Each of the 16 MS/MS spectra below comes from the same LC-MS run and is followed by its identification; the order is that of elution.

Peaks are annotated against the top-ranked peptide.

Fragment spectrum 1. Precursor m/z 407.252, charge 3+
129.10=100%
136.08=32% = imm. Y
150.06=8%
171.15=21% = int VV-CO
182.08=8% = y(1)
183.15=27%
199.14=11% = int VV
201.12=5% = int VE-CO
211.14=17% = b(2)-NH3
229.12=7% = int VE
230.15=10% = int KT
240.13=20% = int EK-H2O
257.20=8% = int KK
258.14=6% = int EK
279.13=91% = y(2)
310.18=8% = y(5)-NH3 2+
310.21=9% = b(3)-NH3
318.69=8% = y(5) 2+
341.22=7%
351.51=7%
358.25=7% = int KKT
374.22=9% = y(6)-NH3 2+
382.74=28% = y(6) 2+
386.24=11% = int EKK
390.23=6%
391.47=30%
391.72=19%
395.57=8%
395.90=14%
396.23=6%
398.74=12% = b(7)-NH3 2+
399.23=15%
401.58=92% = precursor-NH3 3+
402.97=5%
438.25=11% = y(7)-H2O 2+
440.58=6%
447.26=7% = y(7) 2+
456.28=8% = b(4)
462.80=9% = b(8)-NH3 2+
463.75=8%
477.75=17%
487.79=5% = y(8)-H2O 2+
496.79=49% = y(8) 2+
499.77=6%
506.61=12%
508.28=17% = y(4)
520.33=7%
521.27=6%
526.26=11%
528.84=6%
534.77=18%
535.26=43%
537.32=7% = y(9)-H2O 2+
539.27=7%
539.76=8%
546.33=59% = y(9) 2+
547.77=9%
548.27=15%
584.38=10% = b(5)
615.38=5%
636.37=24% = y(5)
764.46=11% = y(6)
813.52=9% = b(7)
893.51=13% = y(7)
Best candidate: KVVEKKTKPY
Confidence: 99%
Competing matches: -
Modifications: none | Calculated monoisotopic mass: 1218.7336 Da | Cleavages seen: 9 of 9 | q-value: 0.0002

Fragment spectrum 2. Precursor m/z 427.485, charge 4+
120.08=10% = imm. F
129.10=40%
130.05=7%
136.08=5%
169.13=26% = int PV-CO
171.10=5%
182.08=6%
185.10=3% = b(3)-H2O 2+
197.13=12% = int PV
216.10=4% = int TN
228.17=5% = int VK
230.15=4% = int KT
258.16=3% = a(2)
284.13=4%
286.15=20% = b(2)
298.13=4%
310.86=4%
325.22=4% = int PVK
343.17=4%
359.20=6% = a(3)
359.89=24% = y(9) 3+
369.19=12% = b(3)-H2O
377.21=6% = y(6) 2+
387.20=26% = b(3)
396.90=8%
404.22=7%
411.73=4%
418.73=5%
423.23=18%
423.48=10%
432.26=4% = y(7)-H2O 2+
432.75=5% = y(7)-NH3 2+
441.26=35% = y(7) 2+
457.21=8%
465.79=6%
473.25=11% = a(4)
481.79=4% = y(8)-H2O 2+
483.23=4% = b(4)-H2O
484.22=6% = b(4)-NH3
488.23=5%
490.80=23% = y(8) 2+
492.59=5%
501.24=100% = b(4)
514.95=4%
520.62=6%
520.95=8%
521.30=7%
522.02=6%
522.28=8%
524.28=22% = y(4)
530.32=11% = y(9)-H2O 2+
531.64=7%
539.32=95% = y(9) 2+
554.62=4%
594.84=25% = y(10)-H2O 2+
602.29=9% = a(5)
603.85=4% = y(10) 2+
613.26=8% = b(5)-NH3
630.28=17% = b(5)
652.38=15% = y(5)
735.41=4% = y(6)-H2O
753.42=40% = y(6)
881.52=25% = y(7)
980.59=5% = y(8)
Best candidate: RETNEPVKTKTRTF
Confidence: 99%
Competing matches: -
Modifications: none | Calculated monoisotopic mass: 1705.9111 Da | Cleavages seen: 9 of 13 | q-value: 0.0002

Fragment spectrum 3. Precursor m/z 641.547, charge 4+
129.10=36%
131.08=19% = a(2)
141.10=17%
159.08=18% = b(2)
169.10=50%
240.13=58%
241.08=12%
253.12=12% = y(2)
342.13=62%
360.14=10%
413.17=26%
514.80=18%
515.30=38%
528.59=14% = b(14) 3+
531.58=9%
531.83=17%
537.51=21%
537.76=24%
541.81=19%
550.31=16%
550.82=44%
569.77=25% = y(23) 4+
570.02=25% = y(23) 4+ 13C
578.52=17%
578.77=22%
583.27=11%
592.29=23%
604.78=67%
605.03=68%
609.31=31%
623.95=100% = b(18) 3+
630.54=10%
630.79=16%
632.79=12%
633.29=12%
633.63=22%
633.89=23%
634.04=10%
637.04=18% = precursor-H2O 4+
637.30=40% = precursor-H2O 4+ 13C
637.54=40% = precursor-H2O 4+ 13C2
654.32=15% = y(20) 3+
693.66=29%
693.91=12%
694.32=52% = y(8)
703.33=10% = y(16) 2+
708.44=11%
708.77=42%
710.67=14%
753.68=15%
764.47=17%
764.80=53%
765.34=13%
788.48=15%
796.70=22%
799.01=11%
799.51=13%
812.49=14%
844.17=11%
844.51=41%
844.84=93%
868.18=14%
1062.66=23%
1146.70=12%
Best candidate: SAEEGENRREATPRGGGDGGGGGRSF
Confidence: 90%
Competing matches: -
Modifications: none | Calculated monoisotopic mass: 2562.1556 Da | Cleavages seen: 7 of 25 | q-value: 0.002

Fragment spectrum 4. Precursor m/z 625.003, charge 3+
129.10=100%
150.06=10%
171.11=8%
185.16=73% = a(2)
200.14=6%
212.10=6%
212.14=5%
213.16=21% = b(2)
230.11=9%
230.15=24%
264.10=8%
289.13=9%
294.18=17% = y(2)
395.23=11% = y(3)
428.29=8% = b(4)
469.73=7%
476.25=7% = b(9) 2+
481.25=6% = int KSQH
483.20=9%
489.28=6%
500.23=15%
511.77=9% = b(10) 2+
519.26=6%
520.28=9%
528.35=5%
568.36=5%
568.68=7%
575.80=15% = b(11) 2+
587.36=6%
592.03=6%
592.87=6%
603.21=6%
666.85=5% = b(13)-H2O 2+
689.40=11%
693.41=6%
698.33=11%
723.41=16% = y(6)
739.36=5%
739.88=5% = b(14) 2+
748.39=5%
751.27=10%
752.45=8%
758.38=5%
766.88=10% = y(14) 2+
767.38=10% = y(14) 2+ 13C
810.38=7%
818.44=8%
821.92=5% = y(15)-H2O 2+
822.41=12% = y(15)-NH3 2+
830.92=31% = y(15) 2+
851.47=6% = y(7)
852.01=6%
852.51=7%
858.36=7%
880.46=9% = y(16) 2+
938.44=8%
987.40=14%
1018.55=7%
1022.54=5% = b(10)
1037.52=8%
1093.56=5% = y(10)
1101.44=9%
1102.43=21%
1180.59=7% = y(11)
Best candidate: IVKSQHSGNAQVTQTKF
Confidence: 99%
Competing matches: -
Modifications: none | Calculated monoisotopic mass: 1871.9854 Da | Cleavages seen: 11 of 16 | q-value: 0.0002
Another precursor seems to contribute: VAAKKTKKSLESINSRL [z=3] - 171.11: b(2) | 489.28: y(4) | 689.40: y(6) | 818.44: y(7) | 1018.55: y(9)

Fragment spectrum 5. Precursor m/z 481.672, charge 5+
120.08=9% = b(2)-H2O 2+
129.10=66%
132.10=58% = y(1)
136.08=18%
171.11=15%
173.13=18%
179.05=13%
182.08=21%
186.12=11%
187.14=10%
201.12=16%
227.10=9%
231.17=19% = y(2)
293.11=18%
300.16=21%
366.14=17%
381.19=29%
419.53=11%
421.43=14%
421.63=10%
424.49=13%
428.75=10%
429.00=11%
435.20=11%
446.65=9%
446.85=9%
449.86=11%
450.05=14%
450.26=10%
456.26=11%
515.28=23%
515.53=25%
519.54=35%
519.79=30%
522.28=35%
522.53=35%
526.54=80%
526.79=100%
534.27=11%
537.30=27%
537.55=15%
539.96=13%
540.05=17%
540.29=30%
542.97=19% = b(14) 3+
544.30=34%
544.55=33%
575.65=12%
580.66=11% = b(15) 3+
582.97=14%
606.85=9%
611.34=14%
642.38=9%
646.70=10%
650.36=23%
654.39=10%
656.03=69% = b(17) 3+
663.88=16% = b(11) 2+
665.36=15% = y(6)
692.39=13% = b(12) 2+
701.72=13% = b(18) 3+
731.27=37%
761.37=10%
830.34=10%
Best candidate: KQRTQKKAEVEGKDLPEHAVL
Confidence: 90%
Competing matches: -
Modifications: none | Calculated monoisotopic mass: 2403.3234 Da | Cleavages seen: 8 of 20 | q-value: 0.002

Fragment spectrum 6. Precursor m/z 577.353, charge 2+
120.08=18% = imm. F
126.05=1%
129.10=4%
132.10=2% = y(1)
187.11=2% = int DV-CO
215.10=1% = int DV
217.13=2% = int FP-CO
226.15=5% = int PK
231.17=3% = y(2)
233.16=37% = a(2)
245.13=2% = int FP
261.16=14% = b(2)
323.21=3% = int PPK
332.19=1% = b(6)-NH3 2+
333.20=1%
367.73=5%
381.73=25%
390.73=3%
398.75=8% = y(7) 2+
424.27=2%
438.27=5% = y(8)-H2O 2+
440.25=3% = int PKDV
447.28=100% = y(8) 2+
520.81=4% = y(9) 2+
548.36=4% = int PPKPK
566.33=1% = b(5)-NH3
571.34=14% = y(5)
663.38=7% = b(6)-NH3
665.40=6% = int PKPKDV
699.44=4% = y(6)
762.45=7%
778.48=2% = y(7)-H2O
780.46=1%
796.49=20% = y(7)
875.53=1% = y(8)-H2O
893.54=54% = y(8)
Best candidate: IFPPKPKDVL
Confidence: 99%
Competing matches: -
Modifications: none | Calculated monoisotopic mass: 1152.6907 Da | Cleavages seen: 7 of 9 | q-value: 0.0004

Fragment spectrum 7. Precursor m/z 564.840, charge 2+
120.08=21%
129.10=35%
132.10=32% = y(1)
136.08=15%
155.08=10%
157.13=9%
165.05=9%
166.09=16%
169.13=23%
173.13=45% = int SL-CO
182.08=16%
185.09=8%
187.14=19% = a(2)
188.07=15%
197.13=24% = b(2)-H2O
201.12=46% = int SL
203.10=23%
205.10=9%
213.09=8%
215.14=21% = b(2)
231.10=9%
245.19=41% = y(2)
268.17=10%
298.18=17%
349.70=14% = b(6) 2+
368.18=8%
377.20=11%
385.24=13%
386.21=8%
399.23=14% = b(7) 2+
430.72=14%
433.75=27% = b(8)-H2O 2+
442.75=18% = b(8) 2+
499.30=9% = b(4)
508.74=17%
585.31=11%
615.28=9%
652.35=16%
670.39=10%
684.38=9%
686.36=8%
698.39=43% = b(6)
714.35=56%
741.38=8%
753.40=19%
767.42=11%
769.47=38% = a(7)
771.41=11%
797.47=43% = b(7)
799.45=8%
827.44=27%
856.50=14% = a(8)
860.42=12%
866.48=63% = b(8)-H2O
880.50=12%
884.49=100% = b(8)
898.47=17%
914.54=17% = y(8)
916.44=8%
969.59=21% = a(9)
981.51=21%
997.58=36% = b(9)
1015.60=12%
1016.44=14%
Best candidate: ITQRAQVSLL
Confidence: 99%
Competing matches: -
Modifications: none | Calculated monoisotopic mass: 1127.6663 Da | Cleavages seen: 6 of 9 | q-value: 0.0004

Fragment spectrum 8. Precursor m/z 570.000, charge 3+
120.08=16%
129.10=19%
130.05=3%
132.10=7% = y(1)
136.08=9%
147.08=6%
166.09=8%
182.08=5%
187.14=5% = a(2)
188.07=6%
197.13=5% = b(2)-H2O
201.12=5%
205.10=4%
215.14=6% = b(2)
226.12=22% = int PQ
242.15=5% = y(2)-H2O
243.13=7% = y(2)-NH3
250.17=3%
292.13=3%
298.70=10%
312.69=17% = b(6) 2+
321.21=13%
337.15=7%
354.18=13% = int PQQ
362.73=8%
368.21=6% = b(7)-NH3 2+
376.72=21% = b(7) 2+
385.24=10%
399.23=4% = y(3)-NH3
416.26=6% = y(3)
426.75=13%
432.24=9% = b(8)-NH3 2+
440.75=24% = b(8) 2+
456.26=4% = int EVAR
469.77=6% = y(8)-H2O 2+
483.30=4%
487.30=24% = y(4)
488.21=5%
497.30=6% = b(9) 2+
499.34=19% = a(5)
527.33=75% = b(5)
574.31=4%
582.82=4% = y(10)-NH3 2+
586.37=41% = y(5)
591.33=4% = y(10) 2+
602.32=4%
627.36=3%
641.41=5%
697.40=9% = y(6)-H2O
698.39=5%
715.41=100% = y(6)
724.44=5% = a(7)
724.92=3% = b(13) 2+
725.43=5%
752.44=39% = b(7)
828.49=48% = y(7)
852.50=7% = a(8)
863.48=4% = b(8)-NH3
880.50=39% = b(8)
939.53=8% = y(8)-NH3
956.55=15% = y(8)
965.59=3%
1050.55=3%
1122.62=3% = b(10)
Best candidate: TIRGVPQQIEVARQL
Confidence: 99%
Competing matches: -
Modifications: none | Calculated monoisotopic mass: 1706.9792 Da | Cleavages seen: 11 of 14 | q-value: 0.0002

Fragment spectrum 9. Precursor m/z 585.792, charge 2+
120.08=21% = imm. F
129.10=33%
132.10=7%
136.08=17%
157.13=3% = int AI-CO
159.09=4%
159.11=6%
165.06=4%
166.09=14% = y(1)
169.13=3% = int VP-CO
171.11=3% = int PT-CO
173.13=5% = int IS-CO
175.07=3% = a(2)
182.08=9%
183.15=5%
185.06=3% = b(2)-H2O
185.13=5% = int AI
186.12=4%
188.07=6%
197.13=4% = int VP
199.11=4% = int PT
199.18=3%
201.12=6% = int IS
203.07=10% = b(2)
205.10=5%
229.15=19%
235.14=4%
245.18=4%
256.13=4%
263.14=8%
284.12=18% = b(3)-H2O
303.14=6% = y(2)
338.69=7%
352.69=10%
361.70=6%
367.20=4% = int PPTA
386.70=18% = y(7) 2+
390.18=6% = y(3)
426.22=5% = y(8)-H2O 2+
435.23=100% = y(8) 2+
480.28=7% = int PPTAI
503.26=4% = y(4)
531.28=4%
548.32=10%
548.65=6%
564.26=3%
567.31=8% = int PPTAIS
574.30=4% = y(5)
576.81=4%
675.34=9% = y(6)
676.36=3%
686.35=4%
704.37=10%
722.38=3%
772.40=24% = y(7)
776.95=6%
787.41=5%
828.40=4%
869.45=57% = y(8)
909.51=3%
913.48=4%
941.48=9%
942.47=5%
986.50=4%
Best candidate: DSVPPTAISHF
Confidence: 99%
Competing matches: -
Modifications: none | Calculated monoisotopic mass: 1169.5717 Da | Cleavages seen: 9 of 10 | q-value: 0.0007

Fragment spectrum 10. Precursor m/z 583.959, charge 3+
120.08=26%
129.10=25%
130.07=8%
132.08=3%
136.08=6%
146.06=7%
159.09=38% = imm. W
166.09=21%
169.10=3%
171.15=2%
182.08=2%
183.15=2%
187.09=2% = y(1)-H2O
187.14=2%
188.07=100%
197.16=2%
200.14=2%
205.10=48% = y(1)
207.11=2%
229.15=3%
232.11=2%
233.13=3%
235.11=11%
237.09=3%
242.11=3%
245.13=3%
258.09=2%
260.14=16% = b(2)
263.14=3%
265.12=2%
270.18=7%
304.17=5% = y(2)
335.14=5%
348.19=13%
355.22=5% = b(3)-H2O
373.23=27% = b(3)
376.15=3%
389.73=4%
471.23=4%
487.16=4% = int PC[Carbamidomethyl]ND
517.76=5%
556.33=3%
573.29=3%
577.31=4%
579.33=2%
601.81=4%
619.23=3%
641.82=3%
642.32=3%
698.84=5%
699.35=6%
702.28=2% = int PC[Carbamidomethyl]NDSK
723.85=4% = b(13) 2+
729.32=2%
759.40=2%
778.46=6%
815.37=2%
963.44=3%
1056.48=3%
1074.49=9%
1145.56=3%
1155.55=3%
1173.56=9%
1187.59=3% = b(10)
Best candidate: MKIPC[Carbamidomethyl]NDSKITSAVW
Confidence: 90%
Competing matches: -
Modifications: carbamidomethylation on C5 | Calculated monoisotopic mass: 1748.8590 Da | Cleavages seen: 5 of 14 | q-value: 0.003

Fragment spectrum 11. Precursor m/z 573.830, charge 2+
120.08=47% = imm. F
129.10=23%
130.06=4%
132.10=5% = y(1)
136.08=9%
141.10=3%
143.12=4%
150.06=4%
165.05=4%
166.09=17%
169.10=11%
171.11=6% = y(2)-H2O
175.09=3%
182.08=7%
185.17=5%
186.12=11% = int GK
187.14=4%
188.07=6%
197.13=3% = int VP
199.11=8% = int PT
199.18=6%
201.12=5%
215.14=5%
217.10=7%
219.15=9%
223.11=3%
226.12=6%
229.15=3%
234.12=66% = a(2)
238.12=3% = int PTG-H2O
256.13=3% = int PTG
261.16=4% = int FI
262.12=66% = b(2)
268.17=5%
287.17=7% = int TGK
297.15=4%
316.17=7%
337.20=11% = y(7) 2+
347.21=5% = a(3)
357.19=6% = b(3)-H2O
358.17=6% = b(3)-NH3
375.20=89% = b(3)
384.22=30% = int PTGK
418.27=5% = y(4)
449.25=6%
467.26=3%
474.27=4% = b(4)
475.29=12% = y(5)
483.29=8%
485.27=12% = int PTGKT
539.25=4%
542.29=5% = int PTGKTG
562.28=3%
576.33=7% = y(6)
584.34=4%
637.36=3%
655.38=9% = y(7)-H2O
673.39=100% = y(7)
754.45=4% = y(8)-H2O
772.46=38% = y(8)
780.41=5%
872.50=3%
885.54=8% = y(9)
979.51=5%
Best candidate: NFIVPTGKTGL
Confidence: 99%
Competing matches: -
Modifications: none | Calculated monoisotopic mass: 1145.6445 Da | Cleavages seen: 7 of 10 | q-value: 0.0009

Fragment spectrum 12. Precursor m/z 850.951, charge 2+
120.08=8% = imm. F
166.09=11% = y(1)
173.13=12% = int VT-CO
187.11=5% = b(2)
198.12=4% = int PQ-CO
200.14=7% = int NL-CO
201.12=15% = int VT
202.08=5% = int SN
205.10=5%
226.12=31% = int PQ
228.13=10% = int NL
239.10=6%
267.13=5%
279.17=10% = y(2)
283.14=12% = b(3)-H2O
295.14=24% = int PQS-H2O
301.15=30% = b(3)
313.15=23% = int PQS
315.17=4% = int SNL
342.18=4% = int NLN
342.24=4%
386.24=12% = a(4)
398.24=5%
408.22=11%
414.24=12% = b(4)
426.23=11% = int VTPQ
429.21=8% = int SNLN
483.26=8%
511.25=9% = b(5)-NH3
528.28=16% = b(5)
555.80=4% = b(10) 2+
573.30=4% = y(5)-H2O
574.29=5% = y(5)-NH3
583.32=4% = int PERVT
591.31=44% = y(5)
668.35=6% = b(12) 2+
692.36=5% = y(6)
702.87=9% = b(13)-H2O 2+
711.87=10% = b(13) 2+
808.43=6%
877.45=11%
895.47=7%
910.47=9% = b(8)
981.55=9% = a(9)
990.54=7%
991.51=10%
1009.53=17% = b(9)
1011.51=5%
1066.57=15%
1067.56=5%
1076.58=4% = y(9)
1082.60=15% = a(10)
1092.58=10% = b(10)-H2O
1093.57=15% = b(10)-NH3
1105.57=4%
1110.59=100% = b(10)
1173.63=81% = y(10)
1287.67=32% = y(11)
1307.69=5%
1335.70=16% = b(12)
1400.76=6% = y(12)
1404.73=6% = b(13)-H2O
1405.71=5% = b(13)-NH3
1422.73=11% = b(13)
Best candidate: VSNLNPERVTPQSLF
Confidence: 99%
Competing matches: -
Modifications: none | Calculated monoisotopic mass: 1699.8893 Da | Cleavages seen: 11 of 14 | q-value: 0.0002

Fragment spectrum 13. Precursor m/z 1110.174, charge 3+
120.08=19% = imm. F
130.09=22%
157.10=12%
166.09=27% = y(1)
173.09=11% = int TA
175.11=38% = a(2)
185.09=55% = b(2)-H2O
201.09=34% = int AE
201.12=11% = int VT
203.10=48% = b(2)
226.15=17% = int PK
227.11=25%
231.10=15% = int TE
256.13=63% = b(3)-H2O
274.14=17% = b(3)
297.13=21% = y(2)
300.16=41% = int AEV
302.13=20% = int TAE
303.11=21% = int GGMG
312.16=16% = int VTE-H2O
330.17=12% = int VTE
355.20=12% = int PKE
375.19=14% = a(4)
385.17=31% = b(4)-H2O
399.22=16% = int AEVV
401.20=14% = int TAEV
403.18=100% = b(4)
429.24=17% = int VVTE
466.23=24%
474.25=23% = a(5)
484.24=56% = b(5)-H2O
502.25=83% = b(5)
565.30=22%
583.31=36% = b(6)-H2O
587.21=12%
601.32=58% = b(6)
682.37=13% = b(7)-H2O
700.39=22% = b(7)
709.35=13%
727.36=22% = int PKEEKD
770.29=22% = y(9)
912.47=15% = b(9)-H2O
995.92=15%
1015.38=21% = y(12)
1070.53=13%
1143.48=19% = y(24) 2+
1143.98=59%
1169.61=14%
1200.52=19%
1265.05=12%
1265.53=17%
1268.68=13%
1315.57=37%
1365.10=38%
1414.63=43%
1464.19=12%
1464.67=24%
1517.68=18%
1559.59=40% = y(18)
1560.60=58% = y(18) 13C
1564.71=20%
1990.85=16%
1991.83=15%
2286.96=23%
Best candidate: TTAEVVVTEIPKEEKDPGMGAMGGMGGGMGGGMF
Confidence: 90%
Competing matches: -
Modifications: none | Calculated monoisotopic mass: 3327.4954 Da | Cleavages seen: 12 of 33 | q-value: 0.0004

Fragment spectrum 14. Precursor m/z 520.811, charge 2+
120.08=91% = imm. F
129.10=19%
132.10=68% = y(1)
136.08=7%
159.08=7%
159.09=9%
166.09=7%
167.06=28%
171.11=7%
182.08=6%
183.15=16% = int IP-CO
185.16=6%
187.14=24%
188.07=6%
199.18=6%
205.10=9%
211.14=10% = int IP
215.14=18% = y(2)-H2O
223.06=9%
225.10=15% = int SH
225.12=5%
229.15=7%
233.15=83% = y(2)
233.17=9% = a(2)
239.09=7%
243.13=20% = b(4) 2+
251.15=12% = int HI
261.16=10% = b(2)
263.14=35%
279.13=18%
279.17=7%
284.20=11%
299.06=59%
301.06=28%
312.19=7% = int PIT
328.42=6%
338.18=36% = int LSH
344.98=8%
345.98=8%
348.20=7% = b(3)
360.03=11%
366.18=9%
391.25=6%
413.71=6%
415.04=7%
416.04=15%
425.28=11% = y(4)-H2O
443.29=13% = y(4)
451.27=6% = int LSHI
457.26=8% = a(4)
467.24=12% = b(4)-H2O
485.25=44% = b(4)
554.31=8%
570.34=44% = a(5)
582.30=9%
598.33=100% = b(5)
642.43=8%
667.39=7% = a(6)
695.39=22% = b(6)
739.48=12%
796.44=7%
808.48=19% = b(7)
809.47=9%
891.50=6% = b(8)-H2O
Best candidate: FLSHIPITL
Confidence: 99%
Competing matches: -
Modifications: none | Calculated monoisotopic mass: 1039.6066 Da | Cleavages seen: 7 of 8 | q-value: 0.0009

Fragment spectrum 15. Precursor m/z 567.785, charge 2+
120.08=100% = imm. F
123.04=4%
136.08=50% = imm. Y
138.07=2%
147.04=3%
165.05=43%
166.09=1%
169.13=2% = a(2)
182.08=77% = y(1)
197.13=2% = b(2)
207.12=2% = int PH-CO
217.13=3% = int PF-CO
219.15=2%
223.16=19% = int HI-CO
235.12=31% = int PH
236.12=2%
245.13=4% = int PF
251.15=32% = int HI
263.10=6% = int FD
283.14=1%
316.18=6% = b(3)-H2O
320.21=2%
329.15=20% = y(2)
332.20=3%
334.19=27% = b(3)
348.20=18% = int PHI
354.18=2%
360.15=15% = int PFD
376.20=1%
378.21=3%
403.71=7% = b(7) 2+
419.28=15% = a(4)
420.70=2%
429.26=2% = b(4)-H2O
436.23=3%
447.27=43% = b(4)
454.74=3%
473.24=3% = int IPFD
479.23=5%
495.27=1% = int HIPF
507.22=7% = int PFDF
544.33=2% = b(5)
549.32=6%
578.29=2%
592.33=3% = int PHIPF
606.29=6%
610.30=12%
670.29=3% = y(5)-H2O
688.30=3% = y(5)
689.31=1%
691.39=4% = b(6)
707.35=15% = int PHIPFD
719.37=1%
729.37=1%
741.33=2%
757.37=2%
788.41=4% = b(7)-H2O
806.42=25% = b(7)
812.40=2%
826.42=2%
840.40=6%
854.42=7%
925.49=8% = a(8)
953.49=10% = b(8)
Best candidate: VPHIPFDFY
Confidence: 99%
Competing matches: -
Modifications: none | Calculated monoisotopic mass: 1133.5546 Da | Cleavages seen: 7 of 8 | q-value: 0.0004

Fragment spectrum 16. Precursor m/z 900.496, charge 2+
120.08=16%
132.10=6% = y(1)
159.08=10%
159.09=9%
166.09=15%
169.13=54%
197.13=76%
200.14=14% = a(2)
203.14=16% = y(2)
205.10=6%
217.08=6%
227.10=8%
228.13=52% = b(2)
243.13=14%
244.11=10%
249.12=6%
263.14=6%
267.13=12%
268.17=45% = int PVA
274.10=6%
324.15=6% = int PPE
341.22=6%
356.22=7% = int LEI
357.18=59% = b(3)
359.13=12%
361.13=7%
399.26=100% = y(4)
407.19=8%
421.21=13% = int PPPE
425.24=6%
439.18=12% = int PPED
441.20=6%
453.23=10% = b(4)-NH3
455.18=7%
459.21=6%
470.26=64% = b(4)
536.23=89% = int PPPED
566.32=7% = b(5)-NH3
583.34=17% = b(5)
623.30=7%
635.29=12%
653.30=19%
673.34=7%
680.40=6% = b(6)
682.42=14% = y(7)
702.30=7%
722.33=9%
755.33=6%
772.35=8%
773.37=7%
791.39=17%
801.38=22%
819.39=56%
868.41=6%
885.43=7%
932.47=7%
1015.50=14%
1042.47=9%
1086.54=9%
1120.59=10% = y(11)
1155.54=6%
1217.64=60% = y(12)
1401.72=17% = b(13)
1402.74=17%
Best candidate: NLEILPPPEDPSVPVAL
Confidence: 99%
Competing matches: -
Modifications: none | Calculated monoisotopic mass: 1798.9717 Da | Cleavages seen: 9 of 16 | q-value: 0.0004

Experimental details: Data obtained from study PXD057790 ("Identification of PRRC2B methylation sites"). The sample analysed here came from Homo sapiens. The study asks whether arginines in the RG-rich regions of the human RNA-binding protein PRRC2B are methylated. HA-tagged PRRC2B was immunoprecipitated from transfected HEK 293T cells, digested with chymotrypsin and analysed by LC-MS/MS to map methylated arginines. Sample details: strain: HEK 293T; extract: chymotrypsin digest. Digestion was done with chymotrypsin. Spectra were acquired by HCD fragmentation; the instrument was Q Exactive.